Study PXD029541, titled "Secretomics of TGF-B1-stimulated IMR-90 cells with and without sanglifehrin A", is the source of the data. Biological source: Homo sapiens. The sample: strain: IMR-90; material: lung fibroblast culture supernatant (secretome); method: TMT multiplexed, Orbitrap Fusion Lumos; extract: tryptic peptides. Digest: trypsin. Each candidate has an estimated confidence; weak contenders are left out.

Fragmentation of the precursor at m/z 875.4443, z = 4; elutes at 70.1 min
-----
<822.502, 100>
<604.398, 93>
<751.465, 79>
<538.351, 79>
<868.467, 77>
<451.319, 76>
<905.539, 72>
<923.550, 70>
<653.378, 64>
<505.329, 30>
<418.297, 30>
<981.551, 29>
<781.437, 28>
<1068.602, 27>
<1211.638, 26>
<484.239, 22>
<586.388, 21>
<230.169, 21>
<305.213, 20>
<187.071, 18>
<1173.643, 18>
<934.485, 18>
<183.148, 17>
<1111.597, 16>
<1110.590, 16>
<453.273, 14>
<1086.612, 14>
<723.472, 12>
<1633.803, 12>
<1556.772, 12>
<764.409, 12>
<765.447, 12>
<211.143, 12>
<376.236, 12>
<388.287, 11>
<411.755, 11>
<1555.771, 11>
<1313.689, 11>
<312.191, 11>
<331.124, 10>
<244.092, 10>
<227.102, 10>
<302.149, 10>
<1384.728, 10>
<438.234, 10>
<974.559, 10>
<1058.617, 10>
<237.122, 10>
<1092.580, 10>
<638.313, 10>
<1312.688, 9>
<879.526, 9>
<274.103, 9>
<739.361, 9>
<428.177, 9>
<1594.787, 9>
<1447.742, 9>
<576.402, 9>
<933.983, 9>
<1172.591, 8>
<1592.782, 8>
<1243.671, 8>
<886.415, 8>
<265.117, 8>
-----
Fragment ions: 183.15 [PL-CO internal], 187.07 [GE internal], 211.14 [PL internal], 227.10 [EP internal], 237.12 [TY-CO internal], 244.09 [QD internal], 265.12 [TY internal], 274.10 [SGE internal], 305.21 [whole tag], 312.19 [PLT internal], 331.12 [SQD internal], 418.30 [b1], 451.32 [y1], 484.24 [PLTGD internal], 505.33 [b2], 538.35 [y2], 576.40 [a3], 586.39 [b3-H2O], 604.40 [b3], 653.38 [y3], 723.47 [a4], 751.47 [b4], 764.41 [y4-NH3], 781.44 [y4], 822.50 [b5], 868.47 [y5], 905.54 [b6-H2O], 923.55 [b6], 933.98 [y15++], 934.49 [y15++ isotope], 981.55 [y6], 1058.62 [a7], 1068.60 [b7-H2O], 1086.61 [b7], 1092.58 [y7-H2O], 1110.59 [y7], 1111.60 [y7 isotope], 1173.64 [b8], 1211.64 [y8], 1312.69 [y9], 1313.69 [y9 isotope], 1555.77 [y12], 1556.77 [y12 isotope]
Top hit: (tmtpro)-ISVFATYSSGEGEPLTGDATTELSQDSK(tmtpro)
Assignment confidence: 0.99
Formula: C139[13C]14H242N32[15N]4O56
Explained intensity: 85%
Bonds covered: 19 of 27
Organism: Homo sapiens